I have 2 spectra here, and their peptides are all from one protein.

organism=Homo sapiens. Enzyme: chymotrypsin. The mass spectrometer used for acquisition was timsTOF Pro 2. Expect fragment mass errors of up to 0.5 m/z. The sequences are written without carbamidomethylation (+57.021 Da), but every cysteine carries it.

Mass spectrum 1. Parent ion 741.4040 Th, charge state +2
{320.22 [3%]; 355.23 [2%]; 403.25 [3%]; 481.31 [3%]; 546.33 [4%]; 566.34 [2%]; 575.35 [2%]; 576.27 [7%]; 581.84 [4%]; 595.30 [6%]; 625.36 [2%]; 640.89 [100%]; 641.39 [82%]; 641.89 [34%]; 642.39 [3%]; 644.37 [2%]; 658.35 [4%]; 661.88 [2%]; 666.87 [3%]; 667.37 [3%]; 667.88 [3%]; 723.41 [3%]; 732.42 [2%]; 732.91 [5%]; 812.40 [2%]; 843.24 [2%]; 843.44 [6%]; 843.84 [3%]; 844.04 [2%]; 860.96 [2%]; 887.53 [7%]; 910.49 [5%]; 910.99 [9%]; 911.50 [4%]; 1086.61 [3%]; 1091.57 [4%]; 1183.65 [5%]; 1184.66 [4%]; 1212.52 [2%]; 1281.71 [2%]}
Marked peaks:
y3 +STL: 320.22
y9: 887.53
y11 +AQ: 1086.61
y12 +P: 1183.65
y13²⁺ +P: 640.89
b6: 595.30
b8 +GA: 723.41
b11 +RIV: 1091.57
y8-H2O: 812.40
prec-H2O²⁺: 732.42
y12+i: 1184.66
Best hit: SNPPAQGARIVASTL, 99%

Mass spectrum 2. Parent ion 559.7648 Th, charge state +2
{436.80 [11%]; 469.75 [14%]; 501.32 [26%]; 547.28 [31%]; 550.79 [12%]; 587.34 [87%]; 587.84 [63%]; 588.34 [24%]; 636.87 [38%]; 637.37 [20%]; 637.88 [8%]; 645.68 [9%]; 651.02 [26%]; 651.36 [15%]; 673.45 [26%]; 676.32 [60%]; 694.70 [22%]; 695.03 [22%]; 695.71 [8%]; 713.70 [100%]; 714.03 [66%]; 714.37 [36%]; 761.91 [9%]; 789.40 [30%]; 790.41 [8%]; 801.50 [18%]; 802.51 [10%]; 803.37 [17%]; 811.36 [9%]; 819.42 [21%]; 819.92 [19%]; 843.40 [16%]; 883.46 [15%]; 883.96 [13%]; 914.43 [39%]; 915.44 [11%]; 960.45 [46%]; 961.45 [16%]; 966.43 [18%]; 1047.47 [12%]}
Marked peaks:
y4: 547.28
y5 +E: 676.32
y6 +L: 789.40
y8 +GN: 960.45
y9 +S: 1047.47
b8: 843.40
b9 +A: 914.43
prec-H2O²⁺: 550.79
y6+i: 790.41
b9+i: 915.44
y8+i: 961.45
Best hit: ASGNLERDAW, 99%

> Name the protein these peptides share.
Aspartate aminotransferase, cytoplasmic (GOT1, P17174).

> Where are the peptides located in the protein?
ASGNLERDAW (230-239), SNPPAQGARIVASTL (297-311).

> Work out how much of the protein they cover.
25/413 residues (6%).